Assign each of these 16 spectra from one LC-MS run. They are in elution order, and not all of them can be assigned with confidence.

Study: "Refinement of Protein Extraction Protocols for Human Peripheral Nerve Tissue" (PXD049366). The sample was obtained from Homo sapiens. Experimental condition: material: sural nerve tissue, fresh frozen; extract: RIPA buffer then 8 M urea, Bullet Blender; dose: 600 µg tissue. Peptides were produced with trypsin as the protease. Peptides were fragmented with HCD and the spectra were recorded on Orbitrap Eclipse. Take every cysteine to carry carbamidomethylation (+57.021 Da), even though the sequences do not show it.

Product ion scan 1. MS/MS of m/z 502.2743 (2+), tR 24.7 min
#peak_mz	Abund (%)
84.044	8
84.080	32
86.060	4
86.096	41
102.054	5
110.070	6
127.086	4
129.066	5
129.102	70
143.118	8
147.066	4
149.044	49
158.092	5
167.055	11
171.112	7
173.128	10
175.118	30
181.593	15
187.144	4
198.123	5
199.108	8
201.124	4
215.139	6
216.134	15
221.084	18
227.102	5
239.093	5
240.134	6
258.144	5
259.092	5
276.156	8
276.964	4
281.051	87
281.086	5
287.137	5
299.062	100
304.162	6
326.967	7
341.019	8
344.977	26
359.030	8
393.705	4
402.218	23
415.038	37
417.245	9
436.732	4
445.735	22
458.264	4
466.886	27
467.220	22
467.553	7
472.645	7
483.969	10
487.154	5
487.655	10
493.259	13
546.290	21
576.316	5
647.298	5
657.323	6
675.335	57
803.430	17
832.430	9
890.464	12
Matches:
  LSKEEIER, 98%
Labelled peaks:
- 175.118: y1+
- 304.162: y2+
- 417.245: y3+
- 546.290: y4+
- 675.335: y5+
- 803.430: y6+
- 402.218: y6++
- 890.464: y7+
- 445.735: y7++
- 201.124: b2+
- 458.264: b4+
- 158.092: y1-NH3+
- 287.137: y2-NH3+
- 657.323: y5-H2O+
- 393.705: y6-NH3++
- 436.732: y7-H2O++
- 173.128: a2+
- 84.044: imm(E-H2O)
- 84.080: imm(K-NH3)
- 86.096: imm(L/I)
- 102.054: imm(E)

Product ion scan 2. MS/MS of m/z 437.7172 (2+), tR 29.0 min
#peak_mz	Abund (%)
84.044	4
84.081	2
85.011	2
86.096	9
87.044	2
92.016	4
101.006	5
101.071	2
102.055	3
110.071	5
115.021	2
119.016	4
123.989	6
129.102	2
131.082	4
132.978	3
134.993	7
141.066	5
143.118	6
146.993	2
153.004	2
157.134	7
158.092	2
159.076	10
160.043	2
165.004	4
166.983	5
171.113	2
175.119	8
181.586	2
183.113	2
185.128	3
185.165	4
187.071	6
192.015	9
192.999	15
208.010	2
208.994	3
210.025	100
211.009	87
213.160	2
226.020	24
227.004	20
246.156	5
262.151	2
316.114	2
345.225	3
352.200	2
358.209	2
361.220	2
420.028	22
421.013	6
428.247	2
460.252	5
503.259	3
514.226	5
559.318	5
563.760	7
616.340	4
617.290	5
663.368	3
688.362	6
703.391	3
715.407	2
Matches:
  GEEVDVAR, 90%
Labelled peaks:
- 175.119: y1+
- 246.156: y2+
- 345.225: y3+
- 460.252: y4+
- 559.318: y5+
- 688.362: y6+
- 187.071: b2+
- 316.114: b3+
- 158.092: y1-NH3+
- 159.076: a2+
- 84.044: imm(E-H2O)
- 102.055: imm(E)

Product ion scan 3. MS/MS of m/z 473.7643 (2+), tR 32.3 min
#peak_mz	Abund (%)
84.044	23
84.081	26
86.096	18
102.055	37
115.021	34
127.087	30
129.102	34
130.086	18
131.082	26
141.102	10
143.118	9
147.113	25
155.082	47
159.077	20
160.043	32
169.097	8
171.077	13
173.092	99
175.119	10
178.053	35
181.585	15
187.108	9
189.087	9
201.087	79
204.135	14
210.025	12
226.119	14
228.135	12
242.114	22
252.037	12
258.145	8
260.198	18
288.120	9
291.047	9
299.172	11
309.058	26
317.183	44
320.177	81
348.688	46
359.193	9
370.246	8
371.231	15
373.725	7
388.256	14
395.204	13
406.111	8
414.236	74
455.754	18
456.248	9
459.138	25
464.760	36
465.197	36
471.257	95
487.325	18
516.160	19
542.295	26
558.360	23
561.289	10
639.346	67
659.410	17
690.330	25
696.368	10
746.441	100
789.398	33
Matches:
  AESTAVQLK, 99%
Labelled peaks:
- 147.113: y1+
- 260.198: y2+
- 388.256: y3+
- 487.325: y4+
- 558.360: y5+
- 659.410: y6+
- 746.441: y7+
- 373.725: y7++
- 201.087: b2+
- 288.120: b3+
- 129.102: y1-H2O+
- 130.086: y1-NH3+
- 370.246: y3-H2O+
- 371.231: y3-NH3+
- 173.092: a2+
- 464.760: precursor-H2O++
- 299.172: int AVQ
- 359.193: int STAV
- 84.044: imm(E-H2O)
- 84.081: imm(K-NH3)
- 86.096: imm(L/I)
- 102.055: imm(E)
Probably mixed in: SAVEDEGLK (2+), giving b2+ 159.077, b3+ 258.145, y5+ 561.289, y6+ 690.330, y7+ 789.398

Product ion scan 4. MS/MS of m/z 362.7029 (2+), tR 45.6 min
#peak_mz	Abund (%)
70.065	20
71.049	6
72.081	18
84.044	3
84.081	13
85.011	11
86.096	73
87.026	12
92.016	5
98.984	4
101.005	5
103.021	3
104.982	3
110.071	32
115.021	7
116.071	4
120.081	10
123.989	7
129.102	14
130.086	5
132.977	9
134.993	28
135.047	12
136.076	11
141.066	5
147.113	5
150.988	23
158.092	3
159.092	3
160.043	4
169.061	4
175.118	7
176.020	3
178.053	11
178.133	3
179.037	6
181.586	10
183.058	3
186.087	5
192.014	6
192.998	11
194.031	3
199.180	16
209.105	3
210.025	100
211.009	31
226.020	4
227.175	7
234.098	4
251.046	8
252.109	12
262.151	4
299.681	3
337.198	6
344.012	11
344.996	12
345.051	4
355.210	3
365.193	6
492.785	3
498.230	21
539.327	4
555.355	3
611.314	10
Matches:
  NAPTPPK, 60%
Labelled peaks:
- 147.113: y1+
- 539.327: y5+
- 186.087: b2+
- 129.102: y1-H2O+
- 130.086: y1-NH3+
- 169.061: b2-NH3+
- 158.092: a2+
- 70.065: imm(P)
- 84.081: imm(K-NH3)

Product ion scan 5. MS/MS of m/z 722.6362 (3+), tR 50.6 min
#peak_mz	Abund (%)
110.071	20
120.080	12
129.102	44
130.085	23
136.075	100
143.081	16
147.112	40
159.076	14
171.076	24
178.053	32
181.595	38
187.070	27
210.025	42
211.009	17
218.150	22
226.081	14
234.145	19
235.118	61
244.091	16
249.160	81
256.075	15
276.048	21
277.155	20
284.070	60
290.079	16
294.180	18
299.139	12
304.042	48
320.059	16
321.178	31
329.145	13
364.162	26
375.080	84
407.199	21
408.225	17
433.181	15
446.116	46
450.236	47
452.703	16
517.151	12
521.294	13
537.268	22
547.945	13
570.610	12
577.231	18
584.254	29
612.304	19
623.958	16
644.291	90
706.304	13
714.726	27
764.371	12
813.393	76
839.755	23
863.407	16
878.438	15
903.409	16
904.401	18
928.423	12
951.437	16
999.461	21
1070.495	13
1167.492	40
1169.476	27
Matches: unknown

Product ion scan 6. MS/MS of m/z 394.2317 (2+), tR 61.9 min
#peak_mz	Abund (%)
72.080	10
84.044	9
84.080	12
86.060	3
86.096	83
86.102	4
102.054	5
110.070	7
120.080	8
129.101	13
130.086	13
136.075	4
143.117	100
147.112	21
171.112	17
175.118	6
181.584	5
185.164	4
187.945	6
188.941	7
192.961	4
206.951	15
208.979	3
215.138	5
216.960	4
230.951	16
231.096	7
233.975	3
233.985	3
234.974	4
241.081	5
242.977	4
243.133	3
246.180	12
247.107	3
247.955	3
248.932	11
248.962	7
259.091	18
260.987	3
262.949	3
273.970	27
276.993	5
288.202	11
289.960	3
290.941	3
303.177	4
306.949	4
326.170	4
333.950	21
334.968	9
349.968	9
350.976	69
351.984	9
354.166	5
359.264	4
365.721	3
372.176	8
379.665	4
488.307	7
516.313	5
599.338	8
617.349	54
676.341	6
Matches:
  GLEELVK, 95%
Labelled peaks:
- 147.112: y1+
- 246.180: y2+
- 359.264: y3+
- 488.307: y4+
- 617.349: y5+
- 365.721: y6++
- 171.112: b2+
- 129.101: y1-H2O+
- 130.086: y1-NH3+
- 599.338: y5-H2O+
- 143.117: a2+
- 215.138: int LE-CO
- 231.096: int EE-CO
- 241.081: int EE-H2O
- 243.133: int LE
- 259.091: int EE
- 354.166: int LEE-H2O
- 372.176: int LEE
- 72.080: imm(V)
- 84.044: imm(E-H2O)
- 84.080: imm(K-NH3)
- 86.096: imm(L/I)
- 102.054: imm(E)

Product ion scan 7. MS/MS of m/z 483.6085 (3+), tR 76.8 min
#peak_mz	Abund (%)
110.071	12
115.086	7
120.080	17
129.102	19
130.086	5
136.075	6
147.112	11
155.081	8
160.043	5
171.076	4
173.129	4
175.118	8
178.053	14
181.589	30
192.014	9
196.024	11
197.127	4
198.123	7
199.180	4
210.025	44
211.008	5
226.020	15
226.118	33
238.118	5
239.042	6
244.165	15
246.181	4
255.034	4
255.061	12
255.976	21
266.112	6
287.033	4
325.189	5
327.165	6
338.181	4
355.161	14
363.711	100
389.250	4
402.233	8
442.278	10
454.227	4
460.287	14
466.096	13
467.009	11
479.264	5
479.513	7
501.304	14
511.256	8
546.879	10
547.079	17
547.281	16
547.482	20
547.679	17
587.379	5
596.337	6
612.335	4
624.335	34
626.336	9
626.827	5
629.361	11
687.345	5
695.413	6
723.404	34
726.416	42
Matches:
  LPGAEVGVPQVSAPK, 99%
Labelled peaks:
- 147.112: y1+
- 244.165: y2+
- 402.233: y4+
- 501.304: y5+
- 629.361: y6+
- 726.416: y7+
- 363.711: y7++
- 624.335: b7+
- 723.404: b8+
- 129.102: y1-H2O+
- 130.086: y1-NH3+
- 612.335: y6-NH3+
- 596.337: a7+
- 695.413: a8+
- 226.118: int PGA
- 325.189: int VPQ
- 355.161: int PGAE
- 454.227: int PGAEV

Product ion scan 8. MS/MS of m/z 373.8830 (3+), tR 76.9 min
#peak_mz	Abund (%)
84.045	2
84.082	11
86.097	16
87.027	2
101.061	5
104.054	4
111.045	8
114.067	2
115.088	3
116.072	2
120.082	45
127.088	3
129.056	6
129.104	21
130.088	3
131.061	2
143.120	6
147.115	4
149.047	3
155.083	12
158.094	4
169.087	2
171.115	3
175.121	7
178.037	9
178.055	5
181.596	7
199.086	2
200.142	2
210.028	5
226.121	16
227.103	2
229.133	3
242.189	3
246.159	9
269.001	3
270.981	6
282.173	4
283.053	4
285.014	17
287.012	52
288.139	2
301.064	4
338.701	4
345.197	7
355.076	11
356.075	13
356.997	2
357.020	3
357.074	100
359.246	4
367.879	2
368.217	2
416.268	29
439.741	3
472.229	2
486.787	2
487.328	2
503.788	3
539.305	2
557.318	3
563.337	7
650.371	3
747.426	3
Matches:
  LKMPSFGLAR, 99%
Labelled peaks:
- 175.121: y1+
- 246.159: y2+
- 359.246: y3+
- 416.268: y4+
- 563.337: y5+
- 282.173: y5++
- 650.371: y6+
- 747.426: y7+
- 439.741: y8++
- 503.788: y9++
- 242.189: b2+
- 557.318: b5+
- 158.094: y1-NH3+
- 229.133: y2-NH3+
- 539.305: b5-H2O+
- 368.217: precursor-NH3+++
- 84.082: imm(K-NH3)
- 86.097: imm(L/I)
- 104.054: imm(M)
- 120.082: imm(F)

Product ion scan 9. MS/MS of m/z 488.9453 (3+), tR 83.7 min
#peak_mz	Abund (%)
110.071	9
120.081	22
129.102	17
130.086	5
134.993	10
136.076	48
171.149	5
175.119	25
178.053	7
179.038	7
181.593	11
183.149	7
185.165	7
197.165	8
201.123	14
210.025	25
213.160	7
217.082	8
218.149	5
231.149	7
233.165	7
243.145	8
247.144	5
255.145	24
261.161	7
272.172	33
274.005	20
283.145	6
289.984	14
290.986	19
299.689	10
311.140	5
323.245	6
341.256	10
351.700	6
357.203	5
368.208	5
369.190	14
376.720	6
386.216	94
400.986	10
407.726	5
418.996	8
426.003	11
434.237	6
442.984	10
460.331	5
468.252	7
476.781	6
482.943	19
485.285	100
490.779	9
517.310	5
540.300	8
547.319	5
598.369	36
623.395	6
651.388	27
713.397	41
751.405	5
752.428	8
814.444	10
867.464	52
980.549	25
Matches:
  KVLFYTDLVNPR, 99%
Labelled peaks:
- 175.119: y1+
- 272.172: y2+
- 386.216: y3+
- 485.285: y4+
- 243.145: y4++
- 598.369: y5+
- 299.689: y5++
- 713.397: y6+
- 357.203: y6++
- 814.444: y7+
- 407.726: y7++
- 341.256: b3+
- 651.388: b5+
- 376.720: b6++
- 867.464: b7+
- 434.237: b7++
- 980.549: b8+
- 490.779: b8++
- 255.145: y2-NH3+
- 369.190: y3-NH3+
- 323.245: b3-H2O+
- 368.208: b6-NH3++
- 623.395: a5+
- 482.943: precursor-H2O+++
- 185.165: int VL-CO
- 213.160: int VL
- 217.082: int TD
- 233.165: int LF-CO
- 261.161: int LF
- 283.145: int FY-CO
- 311.140: int FY
- 120.081: imm(F)
- 136.076: imm(Y)

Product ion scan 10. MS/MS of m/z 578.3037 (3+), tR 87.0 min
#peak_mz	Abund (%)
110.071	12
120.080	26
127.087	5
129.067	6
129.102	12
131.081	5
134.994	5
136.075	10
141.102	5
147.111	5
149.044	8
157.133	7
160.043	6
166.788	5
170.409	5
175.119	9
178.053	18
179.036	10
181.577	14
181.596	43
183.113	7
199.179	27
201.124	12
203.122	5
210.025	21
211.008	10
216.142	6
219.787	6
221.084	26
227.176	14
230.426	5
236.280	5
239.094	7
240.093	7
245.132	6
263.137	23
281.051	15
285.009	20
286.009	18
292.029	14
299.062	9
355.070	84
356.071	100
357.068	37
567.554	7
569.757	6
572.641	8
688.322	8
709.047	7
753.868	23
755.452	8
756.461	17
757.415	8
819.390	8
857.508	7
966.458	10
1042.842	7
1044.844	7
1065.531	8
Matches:
  LLANQQVFHISCFR, 80%
Labelled peaks:
- 175.119: y1+
- 819.390: y6+
- 966.458: y7+
- 1065.531: y8+
- 753.868: y12++
- 227.176: b2+
- 199.179: a2+
- 110.071: imm(H)
- 120.080: imm(F)

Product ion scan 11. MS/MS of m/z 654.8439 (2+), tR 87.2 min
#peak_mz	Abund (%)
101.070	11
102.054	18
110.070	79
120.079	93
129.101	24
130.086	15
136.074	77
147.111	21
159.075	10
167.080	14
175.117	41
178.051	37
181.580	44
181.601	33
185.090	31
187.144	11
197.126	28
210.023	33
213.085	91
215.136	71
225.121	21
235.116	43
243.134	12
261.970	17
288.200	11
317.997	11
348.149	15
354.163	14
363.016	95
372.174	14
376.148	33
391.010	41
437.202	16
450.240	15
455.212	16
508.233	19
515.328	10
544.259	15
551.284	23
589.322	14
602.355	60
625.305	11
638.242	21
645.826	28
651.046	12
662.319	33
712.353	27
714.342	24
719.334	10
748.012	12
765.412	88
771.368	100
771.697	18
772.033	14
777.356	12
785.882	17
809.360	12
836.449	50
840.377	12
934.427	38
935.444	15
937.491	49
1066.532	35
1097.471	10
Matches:
  ELETAYSNLLR, 99%
Labelled peaks:
- 175.117: y1+
- 288.200: y2+
- 515.328: y4+
- 602.355: y5+
- 765.412: y6+
- 836.449: y7+
- 937.491: y8+
- 1066.532: y9+
- 243.134: b2+
- 372.174: b3+
- 544.259: b5+
- 225.121: b2-H2O+
- 354.163: b3-H2O+
- 455.212: b4-H2O+
- 102.054: a1+
- 215.136: a2+
- 645.826: precursor-H2O++
- 136.074: imm(Y)

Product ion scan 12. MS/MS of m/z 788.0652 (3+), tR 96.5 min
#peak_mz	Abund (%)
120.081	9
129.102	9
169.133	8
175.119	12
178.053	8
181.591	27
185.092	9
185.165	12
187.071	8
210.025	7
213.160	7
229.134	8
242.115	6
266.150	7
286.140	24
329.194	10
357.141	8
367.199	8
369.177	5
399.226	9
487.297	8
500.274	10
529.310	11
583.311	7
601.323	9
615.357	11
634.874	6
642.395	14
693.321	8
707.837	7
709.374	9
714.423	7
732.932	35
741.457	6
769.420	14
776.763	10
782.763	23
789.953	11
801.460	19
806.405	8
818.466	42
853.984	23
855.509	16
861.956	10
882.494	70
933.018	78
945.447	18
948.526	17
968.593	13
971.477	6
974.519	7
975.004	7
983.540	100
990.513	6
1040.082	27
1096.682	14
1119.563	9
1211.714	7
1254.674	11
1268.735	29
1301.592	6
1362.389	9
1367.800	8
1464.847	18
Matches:
  KCQALSAADPGSDLFSVQALQR, 90%
Labelled peaks:
- 175.119: y1+
- 487.297: y4+
- 615.357: y5+
- 714.423: y6+
- 801.460: y7+
- 948.526: y8+
- 709.374: y13++
- 601.323: b5+
- 945.447: b9+
- 1301.592: b13+
- 707.837: b14++
- 583.311: b5-H2O+
- 120.081: imm(F)
Probably mixed in: ADVLTTGAGNPVGDKLNVITVGPR (3+), giving b2+ 187.071, b3+ 286.140, y3+ 329.194, b4+ 399.226, b5+ 500.274, y5+ 529.310, y6+ 642.395, y7+ 741.457, y8+ 855.509, y9+ 968.593, y10+ 1096.682, y11+ 1211.714, y12+ 1268.735, y13+ 1367.800, y14+ 1464.847

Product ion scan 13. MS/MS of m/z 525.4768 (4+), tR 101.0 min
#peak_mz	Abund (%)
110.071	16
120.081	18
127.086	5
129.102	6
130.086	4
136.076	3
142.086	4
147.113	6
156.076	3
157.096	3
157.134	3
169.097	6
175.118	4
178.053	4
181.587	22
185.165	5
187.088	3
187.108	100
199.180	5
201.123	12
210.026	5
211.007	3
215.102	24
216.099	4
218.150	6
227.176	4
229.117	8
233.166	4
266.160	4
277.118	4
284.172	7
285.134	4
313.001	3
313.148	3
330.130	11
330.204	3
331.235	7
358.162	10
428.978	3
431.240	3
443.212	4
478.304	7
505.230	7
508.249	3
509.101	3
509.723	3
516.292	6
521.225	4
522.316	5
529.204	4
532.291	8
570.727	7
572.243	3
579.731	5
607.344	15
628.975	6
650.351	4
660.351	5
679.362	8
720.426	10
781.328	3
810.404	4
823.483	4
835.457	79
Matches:
  PSQMEHAM(+15.99)ETMMFTFHK, 75%
  PSQM(+15.99)EHAMETMMFTFHK, 15%
  PSQMEHAMETM(+15.99)MFTFHK, 5%
The site of the modification is ambiguous.
Labelled peaks, assuming the first:
- 147.113: y1+
- 284.172: y2+
- 431.240: y3+
- 532.291: y4+
- 679.362: y5+
- 810.404: y6+
- 313.148: b3+
- 781.328: b7+
- 529.204: b9++
- 579.731: b10++
- 129.102: y1-H2O+
- 130.086: y1-NH3+
- 266.160: y2-H2O+
- 570.727: b10-H2O++
- 157.096: a2+
- 521.225: precursor-NH3++++
- 110.071: imm(H)
- 120.081: imm(F)
Probably mixed in: DVDLEFLAK (2+), giving b2+ 215.102, y2+ 218.150, b3+ 330.130, y3+ 331.235, b4+ 443.212, y4+ 478.304, y5+ 607.344, y6+ 720.426, y7+ 835.457

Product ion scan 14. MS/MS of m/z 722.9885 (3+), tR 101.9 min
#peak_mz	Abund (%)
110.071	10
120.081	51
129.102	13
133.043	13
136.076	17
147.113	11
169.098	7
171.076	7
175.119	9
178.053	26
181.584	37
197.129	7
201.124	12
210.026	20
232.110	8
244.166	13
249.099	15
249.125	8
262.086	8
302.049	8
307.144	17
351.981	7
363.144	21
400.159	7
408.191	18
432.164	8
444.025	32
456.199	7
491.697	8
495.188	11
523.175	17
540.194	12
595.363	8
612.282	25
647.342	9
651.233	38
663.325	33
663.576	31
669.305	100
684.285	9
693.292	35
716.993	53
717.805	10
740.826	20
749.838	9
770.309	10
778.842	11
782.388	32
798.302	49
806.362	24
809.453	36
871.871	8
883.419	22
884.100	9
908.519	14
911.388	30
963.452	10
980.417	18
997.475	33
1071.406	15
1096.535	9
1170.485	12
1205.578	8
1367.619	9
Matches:
  (-17.03)-QHNCQFLCVNTIGGFTCK, 65%
  (-17.03)-QHNCQFLCVNTLGGFTCK, 30%
The sequence fits with Ile and with Leu.
Labelled peaks, assuming the first:
- 147.113: y1+
- 307.144: y2+
- 408.191: y3+
- 612.282: y5+
- 669.305: y6+
- 782.388: y7+
- 883.419: y8+
- 997.475: y9+
- 1096.535: y10+
- 249.099: b2+
- 363.144: b3+
- 523.175: b4+
- 262.086: b4++
- 651.233: b5+
- 798.302: b6+
- 911.388: b7+
- 456.199: b7++
- 1071.406: b8+
- 1170.485: b9+
- 693.292: b11++
- 749.838: b12++
- 129.102: y1-H2O+
- 684.285: b11-H2O++
- 740.826: b12-H2O++
- 871.871: b15-NH3++
- 770.309: a6+
- 716.993: precursor-H2O+++
- 249.125: int FT
- 110.071: imm(H)
- 120.081: imm(F)
- 133.043: imm(C(cam))

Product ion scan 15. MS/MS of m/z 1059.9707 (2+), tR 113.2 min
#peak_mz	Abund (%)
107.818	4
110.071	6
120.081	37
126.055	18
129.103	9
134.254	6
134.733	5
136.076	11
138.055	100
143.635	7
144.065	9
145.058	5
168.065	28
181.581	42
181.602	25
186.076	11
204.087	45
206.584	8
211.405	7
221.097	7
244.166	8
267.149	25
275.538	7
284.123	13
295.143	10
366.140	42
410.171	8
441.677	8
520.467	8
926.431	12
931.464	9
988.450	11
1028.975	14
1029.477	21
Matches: none found

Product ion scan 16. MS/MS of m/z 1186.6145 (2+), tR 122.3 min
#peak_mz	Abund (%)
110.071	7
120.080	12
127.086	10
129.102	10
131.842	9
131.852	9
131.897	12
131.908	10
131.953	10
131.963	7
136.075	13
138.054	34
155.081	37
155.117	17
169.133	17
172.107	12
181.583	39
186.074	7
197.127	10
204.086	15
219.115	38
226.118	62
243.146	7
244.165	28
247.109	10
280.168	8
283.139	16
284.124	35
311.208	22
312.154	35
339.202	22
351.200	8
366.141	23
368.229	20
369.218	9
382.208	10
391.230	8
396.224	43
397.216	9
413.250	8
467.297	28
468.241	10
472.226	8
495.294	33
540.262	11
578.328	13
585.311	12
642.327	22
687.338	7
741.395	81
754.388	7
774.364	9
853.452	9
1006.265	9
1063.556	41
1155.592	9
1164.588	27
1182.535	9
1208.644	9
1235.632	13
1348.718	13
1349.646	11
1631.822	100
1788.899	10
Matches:
  M(+15.99)VPGALGVPADLAPVDVEFSFPK, 99%
Labelled peaks:
- 244.165: y2+
- 391.230: y3+
- 754.388: y6+
- 853.452: y7+
- 1164.588: y10+
- 1235.632: y11+
- 1348.718: y12+
- 1631.822: y15+
- 1063.556: y21++
- 247.109: b2+
- 472.226: b5+
- 585.311: b6+
- 642.327: b7+
- 741.395: b8+
- 1208.644: b13+
- 129.102: y1-H2O+
- 578.328: b7-CH4SO+
- 219.115: a2+
- 226.118: int PGA
- 284.124: int PAD
- 312.154: int PVD
- 339.202: int PGAL
- 396.224: int PGALG
- 468.241: int PADLA
- 495.294: int PGALGV
- 540.262: int PVDVE
- 687.338: int PVDVEF
- 120.080: imm(F)